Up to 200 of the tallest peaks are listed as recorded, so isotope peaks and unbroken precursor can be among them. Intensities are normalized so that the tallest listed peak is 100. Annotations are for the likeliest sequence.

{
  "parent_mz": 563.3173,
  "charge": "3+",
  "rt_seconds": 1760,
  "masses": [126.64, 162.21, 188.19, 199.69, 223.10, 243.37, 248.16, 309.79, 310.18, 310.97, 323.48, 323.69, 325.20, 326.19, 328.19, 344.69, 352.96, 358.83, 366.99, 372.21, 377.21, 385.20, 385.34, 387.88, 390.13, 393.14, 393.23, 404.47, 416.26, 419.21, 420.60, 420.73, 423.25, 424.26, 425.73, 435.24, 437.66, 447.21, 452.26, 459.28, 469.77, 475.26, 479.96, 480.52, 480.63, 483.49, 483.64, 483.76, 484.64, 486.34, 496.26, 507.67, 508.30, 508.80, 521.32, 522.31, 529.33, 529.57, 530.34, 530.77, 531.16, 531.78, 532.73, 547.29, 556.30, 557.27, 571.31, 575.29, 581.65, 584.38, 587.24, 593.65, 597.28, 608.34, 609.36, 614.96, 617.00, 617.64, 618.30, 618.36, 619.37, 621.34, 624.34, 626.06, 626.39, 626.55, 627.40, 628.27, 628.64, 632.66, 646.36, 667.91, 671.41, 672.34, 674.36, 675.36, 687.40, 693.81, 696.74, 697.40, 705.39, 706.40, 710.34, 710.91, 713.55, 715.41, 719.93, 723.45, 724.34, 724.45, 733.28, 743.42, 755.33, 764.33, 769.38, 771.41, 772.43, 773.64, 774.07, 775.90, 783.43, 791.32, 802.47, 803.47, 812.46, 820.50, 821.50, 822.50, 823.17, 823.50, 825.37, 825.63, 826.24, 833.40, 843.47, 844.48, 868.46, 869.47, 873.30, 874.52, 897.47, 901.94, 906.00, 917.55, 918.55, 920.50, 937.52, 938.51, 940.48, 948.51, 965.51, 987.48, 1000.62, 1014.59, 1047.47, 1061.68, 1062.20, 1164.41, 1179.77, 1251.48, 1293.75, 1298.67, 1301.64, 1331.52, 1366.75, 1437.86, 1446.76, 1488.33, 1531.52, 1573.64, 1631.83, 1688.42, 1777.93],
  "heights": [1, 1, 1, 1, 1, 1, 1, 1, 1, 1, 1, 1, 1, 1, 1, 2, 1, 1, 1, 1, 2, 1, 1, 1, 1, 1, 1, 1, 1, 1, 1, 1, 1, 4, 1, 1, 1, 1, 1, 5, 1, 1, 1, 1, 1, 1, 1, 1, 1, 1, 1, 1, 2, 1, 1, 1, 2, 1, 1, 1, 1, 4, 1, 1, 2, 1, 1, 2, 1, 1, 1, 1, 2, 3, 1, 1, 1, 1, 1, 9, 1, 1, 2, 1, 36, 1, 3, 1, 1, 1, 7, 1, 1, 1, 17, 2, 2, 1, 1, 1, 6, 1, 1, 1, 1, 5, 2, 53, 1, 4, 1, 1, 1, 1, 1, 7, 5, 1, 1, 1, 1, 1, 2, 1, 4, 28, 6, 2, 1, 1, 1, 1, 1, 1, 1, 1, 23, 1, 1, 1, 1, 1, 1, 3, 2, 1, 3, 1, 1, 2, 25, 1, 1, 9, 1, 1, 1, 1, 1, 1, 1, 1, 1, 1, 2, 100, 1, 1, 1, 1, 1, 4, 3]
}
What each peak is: 223.10 a_2, 325.20 int PAR, 416.26 y_4, 424.26 int PARV, 425.73 b_8-H2O++, 459.28 y_9++, 479.96 y_14+++, 521.32 int PARVP, 531.78 b_10++, 547.29 a_5, 571.31 b_11-H2O++, 575.29 b_5, 609.36 y_6-NH3, 618.36 int PARVPP, 619.37 int PARVPP iso1, 626.39 y_6, 627.40 y_6 iso1, 646.36 a_6, 674.36 b_6, 675.36 b_6 iso1, 710.91 y_14-NH3++, 723.45 y_7, 724.45 y_7 iso1, 743.42 a_7, 771.41 b_7, 820.50 y_8, 821.50 y_8 iso1, 822.50 y_8 iso2, 823.50 y_8 iso3, 844.48 prec++, 868.46 b_8, 869.47 b_8 iso1, 917.55 y_9, 918.55 y_9 iso1, 937.52 a_9, 938.51 a_9 iso1, 965.51 b_9, 1014.59 y_10, 1437.86 y_14
Best candidate: SYPARVPPPPPIARAV [0.99]
Molecular formula: C79H126N22O19; Mass error: -15.9 ppm; Matched intensity: 77%; Cleavages seen: 8 of 15; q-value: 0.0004; Observed mass: 1686.930 Da

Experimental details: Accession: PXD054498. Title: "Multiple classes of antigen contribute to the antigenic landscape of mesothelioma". Material from Homo sapiens was analysed. The sample: material: pleural effusion cells; clinical group: epithelioid malignant pleural mesothelioma; extract: HLA class I peptides (W6/32 immunoprecipitation). No digest: the peptides were measured without adding a protease. MS/MS acquired on Bruker Daltonics timsTOF series.